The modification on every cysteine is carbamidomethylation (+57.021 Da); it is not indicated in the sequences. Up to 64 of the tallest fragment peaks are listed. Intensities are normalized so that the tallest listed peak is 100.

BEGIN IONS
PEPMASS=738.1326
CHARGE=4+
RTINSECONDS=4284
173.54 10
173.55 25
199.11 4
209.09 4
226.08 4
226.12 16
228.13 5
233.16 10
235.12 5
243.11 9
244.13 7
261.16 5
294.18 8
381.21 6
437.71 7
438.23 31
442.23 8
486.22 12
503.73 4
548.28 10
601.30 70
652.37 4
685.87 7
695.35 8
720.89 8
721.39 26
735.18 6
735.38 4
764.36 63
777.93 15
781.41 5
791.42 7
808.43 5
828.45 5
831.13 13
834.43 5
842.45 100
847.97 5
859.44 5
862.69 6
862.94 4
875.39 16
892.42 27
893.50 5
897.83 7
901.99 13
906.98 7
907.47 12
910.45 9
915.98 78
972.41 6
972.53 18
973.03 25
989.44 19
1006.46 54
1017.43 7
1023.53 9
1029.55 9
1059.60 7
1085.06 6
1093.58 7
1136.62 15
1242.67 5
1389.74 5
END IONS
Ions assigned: 199.11 [internal PT], 226.12 [b2-18], 228.13 [internal IN], 233.16 [internal FI-28], 235.12 [internal PH], 243.11 [internal NQ], 244.13 [b2], 261.16 [internal FI], 294.18 [y2], 381.21 [y3], 437.71 [y7-18^2], 438.23 [y4], 442.23 [b4], 503.73 [y8^2], 548.28 [internal PHAIE], 601.30 [y5], 652.37 [b6], 685.87 [b12^2], 695.35 [internal PHAIEF], 721.39 [b13^2], 764.36 [y6], 777.93 [b14^2], 781.41 [b7], 842.45 [b15^2], 875.39 [y7-17], 892.42 [y7], 906.98 [b16-18^2], 907.47 [b16-17^2], 910.45 [b8], 915.98 [b16^2], 972.53 [b17^2], 973.03 [b17^2 iso1], 989.44 [y8-17], 1006.46 [y8], 1023.53 [b9], 1029.55 [b18^2], 1085.06 [y18^2], 1093.58 [b19^2], 1136.62 [b10]
Peptide matches: {"DKPTPLEELLPHAIEFINQYYGSFK": 0.98}
Bonds covered: 19 of 24 | Source protein: Nitric oxide synthase, inducible (Nos2, P29477) | Residues: 125-149 | Taxon: Mus musculus | Neutral mass: 2948.501 Da

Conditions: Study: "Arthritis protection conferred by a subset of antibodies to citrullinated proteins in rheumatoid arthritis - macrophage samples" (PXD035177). The sample was sourced from Mus musculus. Conditions of this sample: material: macrophage protein extract; treatment: LPS stimulation overnight; dose: 500 ng/ml LPS; extract: immunoprecipitation with biotinylated monoclonal antibody. For digestion, trypsin was used. The spectra come from Orbitrap Fusion Lumos, and fragmentation was by HCD.